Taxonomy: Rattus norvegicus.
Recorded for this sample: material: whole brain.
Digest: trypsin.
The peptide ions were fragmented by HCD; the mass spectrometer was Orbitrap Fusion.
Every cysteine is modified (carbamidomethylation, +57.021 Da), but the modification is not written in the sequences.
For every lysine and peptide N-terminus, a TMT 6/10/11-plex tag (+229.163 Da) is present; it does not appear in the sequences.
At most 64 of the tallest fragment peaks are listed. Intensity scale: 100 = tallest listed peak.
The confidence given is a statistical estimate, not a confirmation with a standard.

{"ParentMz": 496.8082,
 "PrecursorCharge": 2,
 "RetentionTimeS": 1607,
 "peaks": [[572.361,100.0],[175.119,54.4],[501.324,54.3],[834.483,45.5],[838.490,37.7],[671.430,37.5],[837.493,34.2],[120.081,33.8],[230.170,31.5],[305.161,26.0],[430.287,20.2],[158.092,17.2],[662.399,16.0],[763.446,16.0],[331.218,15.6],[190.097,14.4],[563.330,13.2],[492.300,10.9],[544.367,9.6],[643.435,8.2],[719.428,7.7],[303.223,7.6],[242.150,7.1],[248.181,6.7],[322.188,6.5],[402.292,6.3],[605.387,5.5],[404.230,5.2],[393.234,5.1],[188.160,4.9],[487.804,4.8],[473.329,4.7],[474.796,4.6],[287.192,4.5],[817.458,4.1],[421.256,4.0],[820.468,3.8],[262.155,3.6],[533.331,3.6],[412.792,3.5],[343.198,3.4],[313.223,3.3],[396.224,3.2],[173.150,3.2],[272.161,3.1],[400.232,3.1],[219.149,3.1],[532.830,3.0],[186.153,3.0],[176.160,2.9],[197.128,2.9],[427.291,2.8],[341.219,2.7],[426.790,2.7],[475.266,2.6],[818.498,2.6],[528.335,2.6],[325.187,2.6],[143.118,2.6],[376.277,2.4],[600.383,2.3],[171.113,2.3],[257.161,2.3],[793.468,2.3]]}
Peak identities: 572.361 b4, 175.119 y1, 501.324 b3, 671.430 b5, 120.081 immonium F, 230.170 cleaved tag, 305.161 y2-NH3, 430.287 b2, 158.092 y1-NH3, 563.330 y5, 544.367 a4, 643.435 a5, 242.150 internal AAV, 322.188 y2, 402.292 a2, 404.230 y3-NH3, 487.804 prec-H2O(2+), 473.329 a3, 421.256 y3, 475.266 y4-NH3, 818.498 b6, 143.118 internal AV-CO, 171.113 internal AV
Shortlist: {"ISAAVFR": "40%", "ISAVAFR": "35%", "another sequence or form": "25%"}